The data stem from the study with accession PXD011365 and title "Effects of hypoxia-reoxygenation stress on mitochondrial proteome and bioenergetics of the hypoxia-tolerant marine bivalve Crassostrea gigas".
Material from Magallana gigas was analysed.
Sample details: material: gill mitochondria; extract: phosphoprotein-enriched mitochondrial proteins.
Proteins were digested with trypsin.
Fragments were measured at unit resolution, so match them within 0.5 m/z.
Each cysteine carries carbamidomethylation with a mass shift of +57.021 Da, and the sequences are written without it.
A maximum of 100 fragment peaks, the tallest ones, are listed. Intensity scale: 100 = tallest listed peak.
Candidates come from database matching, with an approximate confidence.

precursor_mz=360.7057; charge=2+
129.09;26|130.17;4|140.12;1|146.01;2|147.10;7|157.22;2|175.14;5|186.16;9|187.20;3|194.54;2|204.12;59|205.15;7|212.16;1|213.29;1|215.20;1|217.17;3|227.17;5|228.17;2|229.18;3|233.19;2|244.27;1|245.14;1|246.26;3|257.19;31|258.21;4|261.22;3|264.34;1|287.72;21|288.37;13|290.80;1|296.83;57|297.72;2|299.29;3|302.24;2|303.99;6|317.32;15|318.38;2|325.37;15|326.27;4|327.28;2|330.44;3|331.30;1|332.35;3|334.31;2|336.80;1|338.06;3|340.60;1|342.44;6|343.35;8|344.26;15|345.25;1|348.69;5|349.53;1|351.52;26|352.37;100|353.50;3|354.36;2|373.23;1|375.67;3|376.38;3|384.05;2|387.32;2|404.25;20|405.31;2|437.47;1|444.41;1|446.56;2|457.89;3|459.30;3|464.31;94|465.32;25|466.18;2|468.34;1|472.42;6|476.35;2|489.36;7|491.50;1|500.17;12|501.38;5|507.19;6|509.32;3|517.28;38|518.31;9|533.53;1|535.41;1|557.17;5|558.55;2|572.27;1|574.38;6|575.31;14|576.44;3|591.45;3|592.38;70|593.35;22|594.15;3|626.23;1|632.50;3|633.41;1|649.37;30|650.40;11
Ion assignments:
ion	m/z
y1+ +K	147.10
y2+ +G	204.12
y3+ +I	317.32
y4+ +F	464.31
y5+ +Q	592.38
y5++	296.83
y6+ +G	649.37
y6++	325.37
b2+ +AG	129.09
b3+ +Q	257.19
b4+ +F	404.25
b5+ +I	517.28
y2-H2O+	186.16
y5-NH3+	575.31
a3+	229.18
a5+	489.36
b4+ 13C	405.31
y4+ 13C	465.32
b5+ 13C	518.31
y5-NH3+ 13C	576.44
y5+ 13C	593.35
y6+ 13C	650.40
Best match: AGQFIGK
Probability correct: 99%
Matched intensity: 60% | Cleavages seen: 6 of 6